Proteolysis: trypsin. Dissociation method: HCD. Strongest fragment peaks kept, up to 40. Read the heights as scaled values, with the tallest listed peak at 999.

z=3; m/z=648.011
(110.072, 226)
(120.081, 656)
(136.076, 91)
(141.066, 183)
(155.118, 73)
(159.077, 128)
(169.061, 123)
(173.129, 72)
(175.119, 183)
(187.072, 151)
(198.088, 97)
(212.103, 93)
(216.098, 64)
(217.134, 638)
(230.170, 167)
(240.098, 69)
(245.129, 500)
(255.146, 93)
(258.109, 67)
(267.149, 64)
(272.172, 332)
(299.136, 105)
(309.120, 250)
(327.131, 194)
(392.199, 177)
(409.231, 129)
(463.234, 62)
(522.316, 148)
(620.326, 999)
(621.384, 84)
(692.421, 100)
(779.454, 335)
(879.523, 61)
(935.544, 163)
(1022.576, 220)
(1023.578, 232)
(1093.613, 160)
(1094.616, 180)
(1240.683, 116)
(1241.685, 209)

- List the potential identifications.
  EGASLPFFASGVSAVIHPR [firm, 99%]

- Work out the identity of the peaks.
  * 110.072 = immonium H
* 120.081 = immonium F
* 159.077 = a2
* 169.061 = b2-H2O
* 175.119 = y1
* 187.072 = b2
* 198.088 = internal GAS-H2O
* 216.098 = internal GAS
* 217.134 = internal PF-CO
* 240.098 = b3-H2O
* 245.129 = internal PF
* 255.146 = y2-NH3
* 258.109 = b3
* 272.172 = y2
* 327.131 = b4-H2O
* 392.199 = internal PFF
* 409.231 = y3
* 463.234 = internal PFFA
* 522.316 = y4
* 621.384 = y5
* 692.421 = y6
* 779.454 = y7
* 935.544 = y9
* 1022.576 = y10
* 1023.578 = y10 isotope
* 1093.613 = y11
* 1094.616 = y11 isotope
* 1240.683 = y12

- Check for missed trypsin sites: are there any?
  It has none.

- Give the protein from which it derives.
  Oxygen-dependent coproporphyrinogen-III oxidase (Coprox, Q9V3D2), residues 169 to 187.

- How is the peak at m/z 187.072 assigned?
  The signal at m/z 187.072 is annotated b2: the first 2 residues (EG), charge 1+.

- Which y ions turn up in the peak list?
  y1, y2, y3, y4, y5, y6, y7, y9, y10, y11 and y12.